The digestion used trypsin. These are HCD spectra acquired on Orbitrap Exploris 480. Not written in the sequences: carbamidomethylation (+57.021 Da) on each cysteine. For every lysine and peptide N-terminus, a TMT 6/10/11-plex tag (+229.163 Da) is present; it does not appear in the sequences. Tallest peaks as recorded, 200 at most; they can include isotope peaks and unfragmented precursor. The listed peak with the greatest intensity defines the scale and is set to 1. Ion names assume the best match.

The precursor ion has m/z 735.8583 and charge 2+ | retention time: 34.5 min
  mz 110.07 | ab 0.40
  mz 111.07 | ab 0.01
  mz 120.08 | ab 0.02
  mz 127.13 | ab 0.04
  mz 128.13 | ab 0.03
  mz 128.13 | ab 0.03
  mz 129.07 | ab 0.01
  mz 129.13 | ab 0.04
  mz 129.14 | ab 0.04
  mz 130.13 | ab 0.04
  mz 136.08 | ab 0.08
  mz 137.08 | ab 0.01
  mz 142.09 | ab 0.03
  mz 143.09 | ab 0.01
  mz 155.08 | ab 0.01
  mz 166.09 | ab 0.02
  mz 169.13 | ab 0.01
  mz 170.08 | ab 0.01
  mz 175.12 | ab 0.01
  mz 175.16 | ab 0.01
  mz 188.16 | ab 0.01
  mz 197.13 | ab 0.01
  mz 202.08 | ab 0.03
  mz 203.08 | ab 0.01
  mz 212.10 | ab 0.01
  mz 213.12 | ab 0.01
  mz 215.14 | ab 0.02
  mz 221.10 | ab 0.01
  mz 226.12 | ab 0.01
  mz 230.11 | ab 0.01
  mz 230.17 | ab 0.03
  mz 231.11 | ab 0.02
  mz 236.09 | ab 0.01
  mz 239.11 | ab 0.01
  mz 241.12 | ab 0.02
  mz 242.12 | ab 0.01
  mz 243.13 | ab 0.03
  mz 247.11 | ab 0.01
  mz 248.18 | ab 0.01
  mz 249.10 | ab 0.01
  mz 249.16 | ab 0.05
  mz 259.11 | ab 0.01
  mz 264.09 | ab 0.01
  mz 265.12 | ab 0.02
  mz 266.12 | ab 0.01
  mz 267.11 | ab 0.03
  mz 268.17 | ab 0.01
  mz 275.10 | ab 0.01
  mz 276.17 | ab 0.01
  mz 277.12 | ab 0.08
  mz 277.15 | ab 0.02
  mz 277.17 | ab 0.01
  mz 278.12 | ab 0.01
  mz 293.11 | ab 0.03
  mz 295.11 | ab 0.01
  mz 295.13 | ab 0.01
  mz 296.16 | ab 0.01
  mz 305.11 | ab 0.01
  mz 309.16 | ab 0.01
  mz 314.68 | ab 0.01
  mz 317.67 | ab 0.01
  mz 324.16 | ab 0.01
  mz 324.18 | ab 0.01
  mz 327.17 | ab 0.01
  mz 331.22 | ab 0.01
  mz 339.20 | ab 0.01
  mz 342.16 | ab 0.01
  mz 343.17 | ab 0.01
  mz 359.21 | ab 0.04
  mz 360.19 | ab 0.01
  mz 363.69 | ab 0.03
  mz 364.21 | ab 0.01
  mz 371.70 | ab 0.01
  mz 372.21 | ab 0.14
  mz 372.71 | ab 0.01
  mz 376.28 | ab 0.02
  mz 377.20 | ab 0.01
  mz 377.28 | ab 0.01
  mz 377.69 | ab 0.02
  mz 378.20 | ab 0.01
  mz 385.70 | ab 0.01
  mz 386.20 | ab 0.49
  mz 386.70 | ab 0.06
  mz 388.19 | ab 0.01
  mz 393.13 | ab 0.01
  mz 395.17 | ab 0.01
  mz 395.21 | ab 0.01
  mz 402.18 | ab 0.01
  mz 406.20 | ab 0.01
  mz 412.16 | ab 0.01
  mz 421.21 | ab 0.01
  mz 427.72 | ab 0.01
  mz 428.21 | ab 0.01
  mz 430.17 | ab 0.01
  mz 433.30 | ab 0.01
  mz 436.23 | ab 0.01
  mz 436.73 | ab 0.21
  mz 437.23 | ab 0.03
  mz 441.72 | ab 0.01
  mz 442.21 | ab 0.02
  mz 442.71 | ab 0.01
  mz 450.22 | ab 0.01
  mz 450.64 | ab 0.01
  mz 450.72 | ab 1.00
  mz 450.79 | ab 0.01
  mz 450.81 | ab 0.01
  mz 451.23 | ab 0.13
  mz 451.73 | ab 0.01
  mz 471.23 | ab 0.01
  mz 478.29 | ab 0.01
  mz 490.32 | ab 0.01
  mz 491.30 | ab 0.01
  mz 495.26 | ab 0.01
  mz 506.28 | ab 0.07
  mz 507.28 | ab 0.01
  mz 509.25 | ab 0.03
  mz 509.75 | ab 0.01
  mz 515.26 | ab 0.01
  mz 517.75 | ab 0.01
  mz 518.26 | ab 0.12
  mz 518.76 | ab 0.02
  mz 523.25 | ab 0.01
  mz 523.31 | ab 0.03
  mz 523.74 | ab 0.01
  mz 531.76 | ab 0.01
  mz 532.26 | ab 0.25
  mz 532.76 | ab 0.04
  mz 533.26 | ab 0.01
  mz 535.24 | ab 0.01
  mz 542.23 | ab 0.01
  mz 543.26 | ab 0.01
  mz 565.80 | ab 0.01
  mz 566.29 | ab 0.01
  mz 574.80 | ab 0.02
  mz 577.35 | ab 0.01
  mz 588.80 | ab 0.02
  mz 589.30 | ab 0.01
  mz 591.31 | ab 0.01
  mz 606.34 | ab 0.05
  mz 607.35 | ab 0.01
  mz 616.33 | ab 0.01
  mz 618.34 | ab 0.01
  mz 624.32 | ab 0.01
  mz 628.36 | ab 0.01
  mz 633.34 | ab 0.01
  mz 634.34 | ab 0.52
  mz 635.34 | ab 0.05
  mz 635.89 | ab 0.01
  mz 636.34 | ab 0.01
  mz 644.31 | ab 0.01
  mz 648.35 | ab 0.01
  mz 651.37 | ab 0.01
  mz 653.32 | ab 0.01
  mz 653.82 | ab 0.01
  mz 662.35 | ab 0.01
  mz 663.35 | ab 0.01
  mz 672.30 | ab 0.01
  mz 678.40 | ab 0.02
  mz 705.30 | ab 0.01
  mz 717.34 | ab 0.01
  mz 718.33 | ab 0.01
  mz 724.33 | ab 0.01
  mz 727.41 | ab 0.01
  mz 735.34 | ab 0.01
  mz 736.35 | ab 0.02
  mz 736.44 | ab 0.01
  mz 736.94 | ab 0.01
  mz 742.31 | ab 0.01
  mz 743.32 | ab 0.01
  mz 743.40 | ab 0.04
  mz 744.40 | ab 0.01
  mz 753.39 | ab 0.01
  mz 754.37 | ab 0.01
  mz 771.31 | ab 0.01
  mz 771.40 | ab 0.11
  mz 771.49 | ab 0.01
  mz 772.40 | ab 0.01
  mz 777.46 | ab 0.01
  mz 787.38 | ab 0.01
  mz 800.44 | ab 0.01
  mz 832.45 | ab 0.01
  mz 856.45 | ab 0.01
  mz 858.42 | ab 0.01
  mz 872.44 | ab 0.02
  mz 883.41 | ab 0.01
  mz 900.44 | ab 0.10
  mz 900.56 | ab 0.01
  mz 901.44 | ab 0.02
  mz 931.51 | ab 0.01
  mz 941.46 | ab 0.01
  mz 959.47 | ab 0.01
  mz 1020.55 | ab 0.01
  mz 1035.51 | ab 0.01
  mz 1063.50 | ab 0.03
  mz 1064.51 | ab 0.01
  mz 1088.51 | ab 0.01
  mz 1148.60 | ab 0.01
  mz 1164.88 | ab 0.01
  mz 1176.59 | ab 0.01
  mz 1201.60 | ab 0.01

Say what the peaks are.
y1 = 166.09; y2 = 295.13; b1 = 359.21; b2 = 506.28; b3 = 634.34; b4 = 771.40; b4 2+ = 386.20; b5 = 900.44; b5 2+ = 450.72; b6 = 1063.50; b6 2+ = 532.26; b7 = 1176.59; b7 2+ = 588.80; b8 2+ = 653.32; y2-H2O = 277.12; b3-H2O = 616.33; b4-H2O = 753.39; b4-NH3 = 754.37; b4-H2O 2+ = 377.20; b4-NH3 2+ = 377.69; b5-NH3 = 883.41; b5-H2O 2+ = 441.72; b5-NH3 2+ = 442.21; b6-H2O 2+ = 523.25; b6-NH3 2+ = 523.74; b8-H2O 2+ = 644.31; a1 = 331.22; a2 = 478.29; a3 = 606.34; a4 = 743.40; a5 = 872.44; a6 = 1035.51; a7 = 1148.60; int(IE-CO) = 215.14; int(HE-CO) = 239.11; int(IE) = 243.13; int(HE-H2O) = 249.10; int(YI-CO) = 249.16; int(EY-CO) = 265.12; int(QH) = 266.12; int(HE) = 267.11; int(EY-H2O) = 275.10; int(YI) = 277.15; int(EY) = 293.11; int(EYI-H2O) = 388.19; int(QHE) = 395.17; int(EYI) = 406.20; int(HEY-H2O) = 412.16; int(HEY) = 430.17; int(EYIE) = 535.24; int(FQHE) = 542.23; int(HEYI) = 543.26; imm H = 110.07; imm F = 120.08; imm Y = 136.08; cleaved tag = 230.17; tag reporter = 127.13; tag reporter = 128.13; tag reporter = 128.13; tag reporter = 129.13; tag reporter = 129.14; tag reporter = 130.13; imm H isotope = 111.07; imm Y isotope = 137.08; y2-H2O isotope = 278.12; b4 2+ isotope = 386.70; b5-NH3 2+ isotope = 442.71; b5 2+ isotope = 451.23; b5 2+ 2nd isotope = 451.73; b2 isotope = 507.28; b6 2+ isotope = 532.76; b6 2+ 2nd isotope = 533.26; b7 2+ isotope = 589.30; a3 isotope = 607.35; b3 isotope = 635.34; b3 2nd isotope = 636.34; b8 2+ isotope = 653.82; a4 isotope = 744.40; b4 isotope = 772.40; b5 isotope = 901.44; b6 isotope = 1064.51

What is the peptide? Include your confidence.
EFQHEYIEF [99%]